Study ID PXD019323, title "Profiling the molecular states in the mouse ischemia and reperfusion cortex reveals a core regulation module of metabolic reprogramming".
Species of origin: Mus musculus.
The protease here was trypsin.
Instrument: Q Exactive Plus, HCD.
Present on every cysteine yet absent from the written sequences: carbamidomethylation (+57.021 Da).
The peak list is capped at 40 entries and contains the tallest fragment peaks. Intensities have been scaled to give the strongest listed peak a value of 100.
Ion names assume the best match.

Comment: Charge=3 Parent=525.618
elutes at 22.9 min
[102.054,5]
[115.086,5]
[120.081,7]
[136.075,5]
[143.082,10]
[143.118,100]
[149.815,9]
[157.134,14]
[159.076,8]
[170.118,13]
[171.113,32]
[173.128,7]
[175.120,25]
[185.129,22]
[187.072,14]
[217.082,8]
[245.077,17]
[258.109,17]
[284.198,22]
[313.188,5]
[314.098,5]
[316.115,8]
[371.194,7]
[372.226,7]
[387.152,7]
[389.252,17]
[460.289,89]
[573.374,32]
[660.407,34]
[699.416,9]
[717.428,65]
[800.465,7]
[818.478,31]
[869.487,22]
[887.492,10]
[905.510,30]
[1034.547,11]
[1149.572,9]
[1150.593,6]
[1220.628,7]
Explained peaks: y1 +R 175.120; y2 +K[hydroxyisobutyryl] 389.252; y3 +A 460.289; y4 +I 573.374; y5 +S 660.407; y6 +G 717.428; y7 +T 818.478; y8 +S 905.510; y9 +E 1034.547; y10 +D 1149.572; b2 +GI 171.113; b3 +L 284.198; y2-17 372.226; y6-18 699.416; y7-18 800.465; y8-18 887.492; a2 143.118; int AA-28 115.086; int AA 143.082; int LA-28 157.134; int TG 159.076; int LA 185.129; int AD 187.072; int ES 217.082; int DE 245.077; int AAD 258.109; int ADE 316.115; int LAAD 371.194; int AADE 387.152; E immonium 102.054
Best hit: GILAADESTGSIAK[hydroxyisobutyryl]R, probability 90%
Molecular formula: C66H115N19O25
Theoretical neutral mass: 1573.8311 Da
Matched intensity: 89%
Bond coverage: 12 of 14